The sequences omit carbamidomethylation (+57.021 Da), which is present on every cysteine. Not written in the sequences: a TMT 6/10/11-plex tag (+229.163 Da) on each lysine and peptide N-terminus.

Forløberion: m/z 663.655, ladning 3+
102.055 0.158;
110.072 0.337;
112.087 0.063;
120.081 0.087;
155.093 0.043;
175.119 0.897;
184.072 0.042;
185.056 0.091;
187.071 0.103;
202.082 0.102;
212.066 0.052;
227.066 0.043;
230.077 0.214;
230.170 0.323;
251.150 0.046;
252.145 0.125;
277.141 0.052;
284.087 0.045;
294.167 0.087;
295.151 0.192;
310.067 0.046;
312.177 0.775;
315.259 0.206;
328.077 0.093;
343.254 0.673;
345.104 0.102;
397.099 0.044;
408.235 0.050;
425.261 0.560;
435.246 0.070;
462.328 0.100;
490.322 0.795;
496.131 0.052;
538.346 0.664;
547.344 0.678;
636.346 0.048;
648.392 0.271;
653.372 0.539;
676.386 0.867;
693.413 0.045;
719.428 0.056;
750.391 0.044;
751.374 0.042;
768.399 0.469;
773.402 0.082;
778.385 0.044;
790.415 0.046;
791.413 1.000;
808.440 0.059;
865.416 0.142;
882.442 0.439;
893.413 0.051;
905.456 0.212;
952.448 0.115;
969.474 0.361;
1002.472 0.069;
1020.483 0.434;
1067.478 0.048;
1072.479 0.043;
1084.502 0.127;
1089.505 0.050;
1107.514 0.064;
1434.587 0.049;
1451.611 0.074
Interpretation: LFGEDNDSNDDLIHR
Certainty: secure, 99%
Close rivals: none found
Formula: C81[13C]4H130N23[15N]O31; Calculated monoisotopic mass: 1987.9438 Da; Intensity explained: 92%; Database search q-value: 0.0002; Measured neutral mass: 1987.943 Da
Ions assigned: 791.413 [b5], 175.119 [y1], 676.386 [b4], 490.322 [b2], 312.177 [y2], 547.344 [b3], 343.254 [b1], 538.346 [y4], 425.261 [y3], 653.372 [y5], 768.399 [y6], 882.442 [y7], 1020.483 [b7], 969.474 [y8], 110.072 [immonium H], 230.170 [whole tag], 648.392 [a4], 230.077 [int. DN], 905.456 [b6], 315.259 [a1], 295.151 [y2-NH3], 102.055 [immonium E], 865.416 [y7-NH3], 1084.502 [y9], 952.448 [y8-NH3], 187.071 [int. GE], 345.104 [int. DND], 202.082 [int. SN], 462.328 [a2], 120.081 [immonium F], 294.167 [y2-H2O], 773.402 [b5-H2O], 1451.611 [b11], 1002.472 [b7-H2O], 1107.514 [b8], 112.087 [immonium R-NH3], 1089.505 [b8-H2O], 408.235 [y3-NH3], 1434.587 [b11-NH3], 636.346 [y5-NH3], 1067.478 [y9-NH3], 251.150 [int. IH], 750.391 [y6-H2O], 751.374 [y6-NH3], 184.072 [int. SN-H2O]

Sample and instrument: The sample is from Staphylococcus aureus. Conditions of this sample: tmt mix: ticagrelor doses and temperatures (2D thermal proteome profiling). Proteins were subjected to digestion with trypsin. The peptides were measured on Q Exactive.